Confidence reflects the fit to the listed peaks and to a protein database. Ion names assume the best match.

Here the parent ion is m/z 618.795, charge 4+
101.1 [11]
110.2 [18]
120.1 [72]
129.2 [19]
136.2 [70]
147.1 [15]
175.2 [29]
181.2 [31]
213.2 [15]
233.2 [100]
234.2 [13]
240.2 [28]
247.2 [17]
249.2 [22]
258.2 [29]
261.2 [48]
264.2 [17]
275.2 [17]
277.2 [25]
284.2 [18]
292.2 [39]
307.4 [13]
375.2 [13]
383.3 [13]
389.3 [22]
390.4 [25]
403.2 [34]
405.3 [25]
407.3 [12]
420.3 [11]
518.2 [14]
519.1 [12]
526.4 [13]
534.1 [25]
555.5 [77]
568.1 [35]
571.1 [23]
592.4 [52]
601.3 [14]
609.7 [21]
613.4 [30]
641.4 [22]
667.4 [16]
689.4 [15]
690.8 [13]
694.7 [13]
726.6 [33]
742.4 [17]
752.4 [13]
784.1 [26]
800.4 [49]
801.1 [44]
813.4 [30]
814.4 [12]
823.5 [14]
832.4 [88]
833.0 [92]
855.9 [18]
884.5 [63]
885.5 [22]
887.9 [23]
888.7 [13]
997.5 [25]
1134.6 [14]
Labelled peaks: y1 +R = 175.2 | y3 +VD = 389.3 | y4 +H = 526.4 | y5 +S = 613.4 | y5^2+ = 307.4 | y6 +E = 742.4 | y7 +A = 813.4 | y7^2+ = 407.3 | y8 +A = 884.5 | y9 +L = 997.5 | y10 +H = 1134.6 | y10^2+ = 568.1 | y11^2+ +M[Oxidation] = 641.4 | y12^2+ +V = 690.8 | y13^2+ +A = 726.6 | y14^2+ +D = 784.1 | y15^2+ +P = 832.4 | y15^3+ = 555.5 | b2 +IF = 261.2 | b4 +EQ = 518.2 | y15-H2O^2+ = 823.5 | a2 = 233.2 | immonium H = 110.2 | immonium F = 120.1 | immonium Y = 136.2 | y7 iso1 = 814.4 | y8 iso1 = 885.5
Sequences that fit:
1. IFEQYQPDAVM[Oxidation]HLAAESHVDR, probability 0.99
Mods: oxidation on M11
Formula: C108H162N30O35S
Monoisotopic mass: 2471.1540 Da
Explained intensity: 51%
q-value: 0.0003
Observed mass: 2471.151 Da

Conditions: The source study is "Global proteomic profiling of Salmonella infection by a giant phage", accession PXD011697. Recorded for this sample: organism: Salmonella enterica serovar Typhimurium; material: cells; medium: M9CA medium with glucose. Protease: trypsin. Spectra were acquired on Orbitrap Fusion Lumos. Expect fragment mass errors of up to 0.5 m/z.